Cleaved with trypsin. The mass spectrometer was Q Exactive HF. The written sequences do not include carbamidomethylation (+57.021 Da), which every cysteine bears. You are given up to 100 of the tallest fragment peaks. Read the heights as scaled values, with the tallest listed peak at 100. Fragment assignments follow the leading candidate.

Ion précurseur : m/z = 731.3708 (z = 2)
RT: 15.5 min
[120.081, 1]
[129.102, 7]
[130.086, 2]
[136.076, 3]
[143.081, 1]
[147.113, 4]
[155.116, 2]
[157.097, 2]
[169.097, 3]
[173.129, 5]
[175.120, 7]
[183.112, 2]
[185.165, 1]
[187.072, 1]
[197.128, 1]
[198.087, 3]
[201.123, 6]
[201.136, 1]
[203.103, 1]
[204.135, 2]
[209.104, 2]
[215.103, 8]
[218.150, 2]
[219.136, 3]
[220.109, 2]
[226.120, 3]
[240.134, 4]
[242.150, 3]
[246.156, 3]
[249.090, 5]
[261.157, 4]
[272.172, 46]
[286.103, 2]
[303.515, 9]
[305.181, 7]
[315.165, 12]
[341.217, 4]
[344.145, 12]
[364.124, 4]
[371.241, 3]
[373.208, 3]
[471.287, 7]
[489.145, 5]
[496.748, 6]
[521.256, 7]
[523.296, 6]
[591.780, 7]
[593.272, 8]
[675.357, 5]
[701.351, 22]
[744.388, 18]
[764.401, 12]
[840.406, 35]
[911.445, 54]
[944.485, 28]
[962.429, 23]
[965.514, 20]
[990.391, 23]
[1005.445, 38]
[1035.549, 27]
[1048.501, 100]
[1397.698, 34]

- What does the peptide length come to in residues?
  The peptide has 14 residues.

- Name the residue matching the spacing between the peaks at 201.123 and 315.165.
  That is a gap of 114.042, so it matches asparagine (N) (residue mass 114.043).

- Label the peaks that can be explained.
  m/z 147.113: y1+ +K
m/z 218.150: y2+ +A
m/z 305.181: y3+ +S
m/z 521.256: y5+ +SE
m/z 840.406: y8+ +TAF
m/z 911.445: y9+ +A
m/z 1048.501: y10+ +H
m/z 201.123: b2+ +SL
m/z 315.165: b3+ +N
m/z 129.102: y1-H2O+
m/z 130.086: y1-NH3+
m/z 183.112: b2-H2O+
m/z 173.129: a2+
m/z 120.081: immonium F

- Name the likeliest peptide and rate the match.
  SLNVHATAFSESAK (confidence 99%)

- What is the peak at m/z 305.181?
  Assignment for m/z 305.181: y3+, i.e. the last 3 residues (SAK), charge 1+.

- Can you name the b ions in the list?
  b2 and b3.

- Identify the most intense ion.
  m/z 1048.501 is due to y10+, that is, the last 10 residues (HATAFSESAK), charge 1+.

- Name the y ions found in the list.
  y1, y2, y3, y5, y8, y9 and y10.